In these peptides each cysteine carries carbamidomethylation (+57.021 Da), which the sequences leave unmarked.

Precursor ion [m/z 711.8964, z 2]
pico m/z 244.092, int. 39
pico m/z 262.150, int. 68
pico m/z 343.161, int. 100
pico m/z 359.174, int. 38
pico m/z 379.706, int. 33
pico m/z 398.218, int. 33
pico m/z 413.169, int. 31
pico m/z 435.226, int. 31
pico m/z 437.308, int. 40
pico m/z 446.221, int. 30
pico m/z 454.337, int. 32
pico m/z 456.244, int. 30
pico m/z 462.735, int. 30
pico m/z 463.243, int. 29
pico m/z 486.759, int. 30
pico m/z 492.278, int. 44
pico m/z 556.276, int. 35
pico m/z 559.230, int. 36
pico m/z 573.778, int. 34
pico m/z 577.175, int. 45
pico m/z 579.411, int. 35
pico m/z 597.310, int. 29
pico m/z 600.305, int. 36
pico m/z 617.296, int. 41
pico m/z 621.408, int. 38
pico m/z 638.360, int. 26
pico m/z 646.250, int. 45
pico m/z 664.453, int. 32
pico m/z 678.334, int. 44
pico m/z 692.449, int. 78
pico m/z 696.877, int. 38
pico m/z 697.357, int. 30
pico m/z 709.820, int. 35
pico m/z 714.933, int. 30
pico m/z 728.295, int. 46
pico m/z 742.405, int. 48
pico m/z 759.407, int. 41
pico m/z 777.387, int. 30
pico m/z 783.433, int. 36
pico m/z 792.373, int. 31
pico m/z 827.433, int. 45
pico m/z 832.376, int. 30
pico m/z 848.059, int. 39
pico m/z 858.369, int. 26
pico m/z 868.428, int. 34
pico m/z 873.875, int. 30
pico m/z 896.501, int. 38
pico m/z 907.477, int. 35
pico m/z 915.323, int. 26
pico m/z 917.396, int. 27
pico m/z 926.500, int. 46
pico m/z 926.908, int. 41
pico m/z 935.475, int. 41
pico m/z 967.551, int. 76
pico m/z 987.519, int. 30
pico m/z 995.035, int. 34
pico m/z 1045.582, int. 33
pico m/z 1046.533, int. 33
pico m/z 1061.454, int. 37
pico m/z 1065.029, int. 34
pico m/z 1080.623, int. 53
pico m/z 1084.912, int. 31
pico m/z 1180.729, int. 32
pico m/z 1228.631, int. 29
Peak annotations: 783.43 (y6) | 896.50 (y7) | 967.55 (y8) | 1080.62 (y9) | 244.09 (b2) | 343.16 (b3) | 456.24 (b4) | 868.43 (b8-NH3)
Proposed peptide: NEVIALMNLLHR
Certainty: strong, 90%
Lower-ranked matches: none in contention
Molecular formula: C62H107N19O17S; Theoretical neutral mass: 1421.7813 Da; Error: -2.1 ppm; Matched intensity: 17%; Observed mass: 1421.778 Da

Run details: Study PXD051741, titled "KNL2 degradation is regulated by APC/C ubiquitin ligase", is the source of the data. In terms of species, the sample is from Arabidopsis thaliana. The sample: extract: IgG bead affinity purification, in-gel tryptic digest. Protease: trypsin. Recorded on maXis.